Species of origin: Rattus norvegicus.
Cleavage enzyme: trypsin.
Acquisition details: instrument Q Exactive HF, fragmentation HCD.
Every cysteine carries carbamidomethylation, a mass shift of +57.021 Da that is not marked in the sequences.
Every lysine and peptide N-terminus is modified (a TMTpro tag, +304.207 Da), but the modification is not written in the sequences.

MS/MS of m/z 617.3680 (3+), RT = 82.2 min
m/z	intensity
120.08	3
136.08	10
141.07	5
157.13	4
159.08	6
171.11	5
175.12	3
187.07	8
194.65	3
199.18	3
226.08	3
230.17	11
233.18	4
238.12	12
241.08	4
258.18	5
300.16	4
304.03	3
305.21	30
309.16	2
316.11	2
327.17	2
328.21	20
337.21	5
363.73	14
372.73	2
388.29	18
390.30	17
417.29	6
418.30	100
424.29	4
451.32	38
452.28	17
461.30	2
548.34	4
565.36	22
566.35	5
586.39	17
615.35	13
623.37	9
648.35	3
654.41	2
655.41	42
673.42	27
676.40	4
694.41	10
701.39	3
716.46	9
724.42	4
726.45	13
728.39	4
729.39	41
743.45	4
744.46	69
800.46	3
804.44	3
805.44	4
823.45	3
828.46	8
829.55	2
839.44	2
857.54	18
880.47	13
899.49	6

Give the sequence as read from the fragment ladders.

The precursor at m/z 617.3680 with charge 3+ has a neutral mass of 1849.082 Da.

Reading the y ions from the C-terminus, with water plus a proton (19.018) as the start:
y1 451.32: +432.30 = K(+304.21)
y2 565.36: +114.04 = N
y3 694.41: +129.05 = E
y4 823.45: +129.04 = E
y5 880.47: +57.02 = G
Gap between the last y ion and the whole peptide (MH+): 969.62 = an unassigned stretch

b series, reading in from the N-terminus, initial value a proton (1.007):
b1 418.30: +417.29 = L/I with the terminal +304.21
b3 586.39: +168.09 = a gap that fits A + P (order open)
b4 673.42: +87.03 = S
b5 744.46: +71.04 = A
b6 857.54: +113.08 = L/I

Given the precursor mass, the b ion at 857.54 and the y ion at 880.47 break bonds that are 113.09 apart: L/I

From these steps alone: L[gap 168.09]SALLGEENK. L is written for L/I.

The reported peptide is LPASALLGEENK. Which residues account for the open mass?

- PA: calculated 168.090, observed 168.09
Its calculated mass is 1849.081 Da, and the precursor gives 1849.082.

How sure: 99%
Ions assigned: y1 +K at 451.32 | y2 +N at 565.36 | y3 +E at 694.41 | y4 +E at 823.45 | y5 +G at 880.47 | b1 +L at 418.30 | b3 +PA at 586.39 | b4 +S at 673.42 | b5 +A at 744.46 | b6 +L at 857.54 | y2-NH3 at 548.34 | y3-H2O at 676.40 | y4-H2O at 805.44 | b4-H2O at 655.41 | b5-H2O at 726.45 | a1 at 390.30 | a5 at 716.46 | a6 at 829.55 | internal AS-H2O at 141.07 | internal AS at 159.08 | internal LG at 171.11 | internal GE at 187.07 | internal LGE at 300.16 | internal GEE at 316.11 | internal PASA at 327.17 | cleaved tag at 305.21
Further peaks fit a co-eluting peptide: FYNVALDTGDK (3+), giving y2 at 566.35 | b2 at 615.35 | y3 at 623.37 | y4 at 724.42 | b3 at 729.39 | b4 at 828.46 | y5 at 839.44 | b5 at 899.49